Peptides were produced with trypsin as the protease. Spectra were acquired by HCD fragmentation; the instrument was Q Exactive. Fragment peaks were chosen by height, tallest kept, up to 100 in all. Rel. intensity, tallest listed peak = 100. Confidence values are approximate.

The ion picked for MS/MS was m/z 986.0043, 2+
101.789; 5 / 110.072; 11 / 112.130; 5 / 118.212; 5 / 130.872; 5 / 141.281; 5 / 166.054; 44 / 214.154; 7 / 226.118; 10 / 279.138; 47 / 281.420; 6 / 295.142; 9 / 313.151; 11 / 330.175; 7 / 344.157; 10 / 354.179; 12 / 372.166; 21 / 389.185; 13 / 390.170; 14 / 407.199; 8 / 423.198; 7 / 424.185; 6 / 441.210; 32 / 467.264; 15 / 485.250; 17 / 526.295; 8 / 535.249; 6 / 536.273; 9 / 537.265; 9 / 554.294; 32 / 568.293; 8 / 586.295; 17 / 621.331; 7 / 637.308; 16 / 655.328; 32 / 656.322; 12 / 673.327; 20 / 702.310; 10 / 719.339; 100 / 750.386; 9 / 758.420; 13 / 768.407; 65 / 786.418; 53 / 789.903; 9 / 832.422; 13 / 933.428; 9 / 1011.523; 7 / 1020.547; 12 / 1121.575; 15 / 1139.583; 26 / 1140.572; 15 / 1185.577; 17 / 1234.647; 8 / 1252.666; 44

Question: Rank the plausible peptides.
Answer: FSHLTSLPQQLPSQQLM(ox)
Match confidence: 0.99

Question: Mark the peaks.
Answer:
mz,ion
166.054,y1
279.138,y2
407.199,y3
535.249,y4
719.339,y6
832.422,y7
1185.577,y10
372.166,b3
485.250,b4
586.295,b5
673.327,b6
786.418,b7
1011.523,b9
1139.583,b10
1252.666,b11
389.185,y3-H2O
390.170,y3-NH3
702.310,y6-NH3
568.293,b5-H2O
655.328,b6-H2O
768.407,b7-H2O
1121.575,b10-H2O
1234.647,b11-H2O
758.420,a7
226.118,internal PQ
295.142,internal PSQ-H2O
313.151,internal PSQ
344.157,internal SQQ
354.179,internal PQQ
441.210,internal PSQQ
467.264,internal LPQQ
554.294,internal PSQQL
110.072,immonium H

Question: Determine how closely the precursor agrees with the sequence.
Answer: We calculate m/z 986.0039, so the error is +0.5 ppm.

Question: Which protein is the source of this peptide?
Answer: La-related protein 1 (LARP1, Q6PKG0), residues 579 to 595.